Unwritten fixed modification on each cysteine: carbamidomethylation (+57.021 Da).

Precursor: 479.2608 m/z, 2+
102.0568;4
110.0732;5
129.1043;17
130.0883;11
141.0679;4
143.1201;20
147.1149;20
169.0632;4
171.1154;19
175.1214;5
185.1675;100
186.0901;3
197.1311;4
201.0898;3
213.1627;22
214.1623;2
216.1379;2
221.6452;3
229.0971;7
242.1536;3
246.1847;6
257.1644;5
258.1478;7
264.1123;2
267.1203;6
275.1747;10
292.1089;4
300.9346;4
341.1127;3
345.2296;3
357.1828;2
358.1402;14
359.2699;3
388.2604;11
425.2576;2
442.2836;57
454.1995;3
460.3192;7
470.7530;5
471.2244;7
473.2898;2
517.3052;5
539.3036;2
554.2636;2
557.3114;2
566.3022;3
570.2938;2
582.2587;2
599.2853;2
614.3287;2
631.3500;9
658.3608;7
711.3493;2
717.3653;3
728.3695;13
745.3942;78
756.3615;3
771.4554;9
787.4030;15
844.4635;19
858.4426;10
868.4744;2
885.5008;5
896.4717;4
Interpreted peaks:
y1: 175.1214
y3: 345.2296
y4: 442.2836
y4 2+: 221.6452
y5: 557.3114
y6: 658.3608
y7: 787.4030
y8: 858.4426
b2: 171.1154
y4-NH3: 425.2576
y5-H2O: 539.3036
a2: 143.1201
Imm-E: 102.0568
Proposed peptide: VAETDPGIR - 0.99
Chemical formula: C40H68N12O15
Calculated monoisotopic mass: 956.4927 Da
Intensity explained: 24%
Bonds covered: 7 of 8
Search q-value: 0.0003
Protein's organism: Carnobacterium divergens

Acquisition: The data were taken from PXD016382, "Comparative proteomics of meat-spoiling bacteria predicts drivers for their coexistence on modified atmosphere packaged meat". Conditions of this sample: material: bacterial cells; medium: meat simulation medium; time: exponential growth phase. Protease: trypsin. Precursors were fragmented using HCD; instrument: Q Exactive HF-X.